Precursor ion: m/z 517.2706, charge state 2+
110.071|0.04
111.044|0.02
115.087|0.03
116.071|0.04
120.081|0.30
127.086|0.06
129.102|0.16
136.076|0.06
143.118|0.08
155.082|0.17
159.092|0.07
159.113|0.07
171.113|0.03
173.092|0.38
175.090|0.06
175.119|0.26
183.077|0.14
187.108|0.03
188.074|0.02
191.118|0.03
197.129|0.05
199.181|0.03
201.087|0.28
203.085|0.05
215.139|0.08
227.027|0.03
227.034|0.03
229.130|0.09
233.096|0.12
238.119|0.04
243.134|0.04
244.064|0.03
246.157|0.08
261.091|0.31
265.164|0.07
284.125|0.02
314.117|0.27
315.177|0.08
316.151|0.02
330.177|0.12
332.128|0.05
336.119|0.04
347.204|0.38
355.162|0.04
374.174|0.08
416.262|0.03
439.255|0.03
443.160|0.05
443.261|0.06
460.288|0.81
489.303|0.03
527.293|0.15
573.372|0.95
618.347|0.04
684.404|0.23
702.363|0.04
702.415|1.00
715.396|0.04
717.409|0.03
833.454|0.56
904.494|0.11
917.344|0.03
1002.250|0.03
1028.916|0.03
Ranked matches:
- EAMEILTAR, 99%
PTMs: none | Elemental formula: C43H76N12O15S | Calculated monoisotopic mass: 1032.5274 Da | Explained intensity: 76% | Protein: SPATS2-like protein (SPATS2L, Q9NUQ6) | Stretches of unproven order: none
What each peak is: 175.119 [y1]; 246.157 [y2]; 347.204 [y3]; 460.288 [y4]; 573.372 [y5]; 702.415 [y6]; 833.454 [y7]; 904.494 [y8]; 201.087 [b2]; 332.128 [b3]; 229.130 [y2-NH3]; 330.177 [y3-NH3]; 443.261 [y4-NH3]; 684.404 [y6-H2O]; 183.077 [b2-H2O]; 314.117 [b3-H2O]; 443.160 [b4-H2O]; 173.092 [a2]; 175.090 [AM-CO internal]; 197.129 [LT-H2O internal]; 203.085 [AM internal]; 215.139 [LT internal]; 233.096 [ME-CO internal]; 243.134 [EI internal]; 261.091 [ME internal]; 374.174 [MEI internal]

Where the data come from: The sample comes from Homo sapiens. Conditions of this sample: material: lung tumor tissue; clinical group: non-small cell lung carcinoma; extract: MHC class I immunoprecipitation (W6/32), eluted peptides. Data were acquired on peptides that had not been treated with a protease. What were the spectra measured on? orbitrap.